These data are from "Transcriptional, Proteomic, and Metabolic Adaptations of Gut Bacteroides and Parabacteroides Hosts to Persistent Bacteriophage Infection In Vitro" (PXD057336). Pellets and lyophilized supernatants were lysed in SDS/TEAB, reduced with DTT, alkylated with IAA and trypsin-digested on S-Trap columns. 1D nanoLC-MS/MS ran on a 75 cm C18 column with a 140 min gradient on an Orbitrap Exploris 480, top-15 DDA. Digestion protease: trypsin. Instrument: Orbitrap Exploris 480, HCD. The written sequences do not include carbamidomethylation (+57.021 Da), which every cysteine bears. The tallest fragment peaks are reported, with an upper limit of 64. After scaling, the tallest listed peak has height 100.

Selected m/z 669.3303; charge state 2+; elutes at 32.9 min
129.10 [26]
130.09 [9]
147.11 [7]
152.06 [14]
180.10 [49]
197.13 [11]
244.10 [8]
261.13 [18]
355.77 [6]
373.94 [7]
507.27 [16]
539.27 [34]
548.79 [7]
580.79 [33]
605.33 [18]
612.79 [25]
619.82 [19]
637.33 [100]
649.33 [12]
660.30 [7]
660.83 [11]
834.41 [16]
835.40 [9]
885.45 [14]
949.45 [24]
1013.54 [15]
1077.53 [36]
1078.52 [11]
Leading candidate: IM[Oxidation]KDGQNQM[Oxidation]LK (confidence 0.99)
Modified residues: oxidation on M2 and oxidation on M9
Formula: C54H96N16O19S2
Calculated monoisotopic mass: 1336.6479 Da
Mass error: -1.4 ppm
Explained intensity: 70%
Cleavages seen: 6 of 10
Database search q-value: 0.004
Measured neutral mass: 1336.646 Da
Ion assignments: prec-CH4SO^2+ 637.33; y9 1077.53; y9^2+ 539.27; y10-CH4SO^2+ 580.79; y1-H2O 129.10; y10^2+ 612.79; y8 949.45; b2 261.13; y7 834.41; y9-CH4SO^2+ 507.27; y9-CH4SO 1013.54; y5 649.33; prec-NH3^2+ 660.83; b2-CH4SO 197.13; y1-NH3 130.09; y1 147.11